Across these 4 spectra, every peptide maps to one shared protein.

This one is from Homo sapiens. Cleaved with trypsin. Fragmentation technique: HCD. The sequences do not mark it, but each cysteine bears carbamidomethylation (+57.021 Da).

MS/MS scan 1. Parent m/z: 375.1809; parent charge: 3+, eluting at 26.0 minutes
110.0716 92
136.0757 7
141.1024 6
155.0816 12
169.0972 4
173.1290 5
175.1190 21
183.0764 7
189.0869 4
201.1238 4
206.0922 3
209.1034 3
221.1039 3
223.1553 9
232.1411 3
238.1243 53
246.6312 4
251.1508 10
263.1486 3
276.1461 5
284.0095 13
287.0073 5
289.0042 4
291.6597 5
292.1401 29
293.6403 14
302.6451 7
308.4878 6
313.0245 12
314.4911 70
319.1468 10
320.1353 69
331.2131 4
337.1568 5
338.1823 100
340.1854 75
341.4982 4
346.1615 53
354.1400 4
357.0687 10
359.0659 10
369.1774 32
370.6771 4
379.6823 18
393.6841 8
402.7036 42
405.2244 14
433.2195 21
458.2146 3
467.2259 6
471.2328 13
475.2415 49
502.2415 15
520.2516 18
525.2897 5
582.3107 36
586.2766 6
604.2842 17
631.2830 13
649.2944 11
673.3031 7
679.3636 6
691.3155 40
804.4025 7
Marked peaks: 175.1190 -> y1, 338.1823 -> y2, 475.2415 -> y3, 238.1243 -> y3²⁺, 604.2842 -> y4, 302.6451 -> y4²⁺, 691.3155 -> y5, 346.1615 -> y5²⁺, 804.4025 -> y6, 402.7036 -> y6²⁺, 471.2328 -> y7²⁺, 314.4911 -> y7³⁺, 183.0764 -> b2, 320.1353 -> b3, 433.2195 -> b4, 520.2516 -> b5, 649.2944 -> b6, 393.6841 -> b7²⁺, 458.2146 -> y3-NH3, 586.2766 -> y4-H2O, 293.6403 -> y4-H2O²⁺, 673.3031 -> y5-H2O, 337.1568 -> y5-H2O²⁺, 502.2415 -> b5-H2O, 631.2830 -> b6-H2O, 155.0816 -> a2, 292.1401 -> a3, 405.2244 -> a4, 369.1774 -> parent-H2O³⁺, 173.1290 -> internal LS-CO, 201.1238 -> internal LS, 209.1034 -> internal AH, 223.1553 -> internal HL-CO, 251.1508 -> internal HL, 354.1400 -> internal SEH, 467.2259 -> internal HLSE, 110.0716 -> Imm-H, 136.0757 -> Imm-Y
Interpretation: (pyro)-QAHLSEHYR (firm)

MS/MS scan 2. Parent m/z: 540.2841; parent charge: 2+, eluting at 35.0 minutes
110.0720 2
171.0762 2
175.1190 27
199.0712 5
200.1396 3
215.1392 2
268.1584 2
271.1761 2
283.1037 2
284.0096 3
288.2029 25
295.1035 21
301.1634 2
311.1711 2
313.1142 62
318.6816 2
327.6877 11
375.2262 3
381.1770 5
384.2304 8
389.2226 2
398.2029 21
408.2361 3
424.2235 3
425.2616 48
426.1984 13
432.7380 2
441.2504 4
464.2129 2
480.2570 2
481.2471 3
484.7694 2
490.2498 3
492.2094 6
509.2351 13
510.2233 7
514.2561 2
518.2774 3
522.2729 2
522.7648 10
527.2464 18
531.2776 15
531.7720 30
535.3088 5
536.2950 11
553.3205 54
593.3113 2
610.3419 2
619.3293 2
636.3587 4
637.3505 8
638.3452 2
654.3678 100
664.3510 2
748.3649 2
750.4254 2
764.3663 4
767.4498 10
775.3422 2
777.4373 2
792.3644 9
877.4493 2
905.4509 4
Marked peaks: 175.1190 -> y1, 288.2029 -> y2, 425.2616 -> y3, 553.3205 -> y4, 654.3678 -> y5, 327.6877 -> y5²⁺, 767.4498 -> y6, 384.2304 -> y6²⁺, 441.2504 -> y7²⁺, 484.7694 -> y8²⁺, 199.0712 -> b2, 313.1142 -> b3, 426.1984 -> b4, 527.2464 -> b5, 792.3644 -> b7, 905.4509 -> b8, 271.1761 -> y2-NH3, 408.2361 -> y3-NH3, 535.3088 -> y4-H2O, 536.2950 -> y4-NH3, 636.3587 -> y5-H2O, 318.6816 -> y5-H2O²⁺, 750.4254 -> y6-NH3, 375.2262 -> y6-H2O²⁺, 432.7380 -> y7-NH3²⁺, 295.1035 -> b3-H2O, 509.2351 -> b5-H2O, 510.2233 -> b5-NH3, 775.3422 -> b7-NH3, 171.0762 -> a2, 398.2029 -> a4, 764.3663 -> a7, 877.4493 -> a8, 531.2776 -> parent-H2O²⁺, 531.7720 -> parent-NH3²⁺, 215.1392 -> internal LT, 480.2570 -> internal LTQH, 110.0720 -> Imm-H
Interpretation: (pyro)-QSNLTQHLR (firm)

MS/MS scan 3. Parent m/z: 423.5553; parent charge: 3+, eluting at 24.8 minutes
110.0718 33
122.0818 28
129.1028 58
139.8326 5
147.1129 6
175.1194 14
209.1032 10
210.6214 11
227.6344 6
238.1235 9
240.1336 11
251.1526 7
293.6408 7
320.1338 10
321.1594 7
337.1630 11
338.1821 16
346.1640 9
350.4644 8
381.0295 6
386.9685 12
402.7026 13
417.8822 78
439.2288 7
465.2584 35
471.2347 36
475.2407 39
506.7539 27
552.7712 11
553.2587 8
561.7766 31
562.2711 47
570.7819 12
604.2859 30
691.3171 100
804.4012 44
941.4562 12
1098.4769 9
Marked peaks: 175.1194 -> y1, 338.1821 -> y2, 475.2407 -> y3, 238.1235 -> y3²⁺, 604.2859 -> y4, 691.3171 -> y5, 346.1640 -> y5²⁺, 804.4012 -> y6, 402.7026 -> y6²⁺, 941.4562 -> y7, 471.2347 -> y7²⁺, 506.7539 -> y8²⁺, 570.7819 -> y9²⁺, 465.2584 -> b4, 321.1594 -> y2-NH3, 293.6408 -> y4-H2O²⁺, 561.7766 -> y9-H2O²⁺, 562.2711 -> y9-NH3²⁺, 240.1336 -> b2-NH3, 417.8822 -> parent-NH3³⁺, 209.1032 -> internal AH, 251.1526 -> internal HL, 337.1630 -> internal QAH, 110.0718 -> Imm-H
Interpretation: KQAHLSEHYR (firm)

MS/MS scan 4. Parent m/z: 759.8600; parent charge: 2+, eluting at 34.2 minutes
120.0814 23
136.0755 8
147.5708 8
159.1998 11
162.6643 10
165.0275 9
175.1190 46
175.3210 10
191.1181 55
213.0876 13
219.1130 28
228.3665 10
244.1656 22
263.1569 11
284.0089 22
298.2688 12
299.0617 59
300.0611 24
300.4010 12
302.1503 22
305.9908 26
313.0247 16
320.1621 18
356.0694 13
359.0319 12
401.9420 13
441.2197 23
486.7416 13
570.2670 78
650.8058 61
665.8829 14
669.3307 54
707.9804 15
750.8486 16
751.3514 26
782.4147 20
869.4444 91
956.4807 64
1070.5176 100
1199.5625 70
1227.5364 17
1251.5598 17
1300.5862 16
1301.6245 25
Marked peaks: 175.1190 -> y1, 441.2197 -> y3, 570.2670 -> y4, 669.3307 -> y5, 782.4147 -> y6, 869.4444 -> y7, 956.4807 -> y8, 1070.5176 -> y9, 1199.5625 -> y10, 650.8058 -> y11²⁺, 219.1130 -> b2, 320.1621 -> b3, 302.1503 -> b3-H2O, 191.1181 -> a2, 750.8486 -> parent-H2O²⁺, 751.3514 -> parent-NH3²⁺, 120.0814 -> Imm-F
Interpretation: AFTQ(deam)NSSLVEHER (firm)

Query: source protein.
Zinc finger protein 501 (ZNF501, Q96CX3).

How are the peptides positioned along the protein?
QSNLTQHLR (62-70), AFTQNSSLVEHER (198-210), KQAHLSEHYR (229-238), QAHLSEHYR (230-238).

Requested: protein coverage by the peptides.
The peptides cover 32 of the 271 residues, i.e. 12%.